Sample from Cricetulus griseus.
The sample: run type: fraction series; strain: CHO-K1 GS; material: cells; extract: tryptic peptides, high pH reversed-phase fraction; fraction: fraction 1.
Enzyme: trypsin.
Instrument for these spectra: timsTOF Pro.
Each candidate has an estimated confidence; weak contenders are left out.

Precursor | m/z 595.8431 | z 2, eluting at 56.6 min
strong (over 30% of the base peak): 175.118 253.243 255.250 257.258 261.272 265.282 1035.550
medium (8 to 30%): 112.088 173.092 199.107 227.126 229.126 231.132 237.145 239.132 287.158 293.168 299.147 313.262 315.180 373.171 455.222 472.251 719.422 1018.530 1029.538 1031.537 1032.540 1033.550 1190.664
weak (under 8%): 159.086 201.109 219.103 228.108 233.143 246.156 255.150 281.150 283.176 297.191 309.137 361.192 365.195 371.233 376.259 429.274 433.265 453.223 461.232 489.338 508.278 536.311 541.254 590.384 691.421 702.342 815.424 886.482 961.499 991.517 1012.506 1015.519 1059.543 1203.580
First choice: (+304.21)-ALTEPEAR - 90%
PTMs: a TMTpro tag on the N-terminus; Share of listed intensity explained: 15%; Bond coverage: 6 of 7; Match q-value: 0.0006; Organism: Cricetulus griseus; Measured neutral mass: 1189.672 Da
Matched peaks:
mz,ion
112.088,immonium R-NH3
175.118,y1
229.126,y2-NH3
246.156,y2
455.222,y4-NH3
472.251,y4
489.338,b2
590.384,b3
702.342,y6
719.422,b4
815.424,y7
1190.664,prec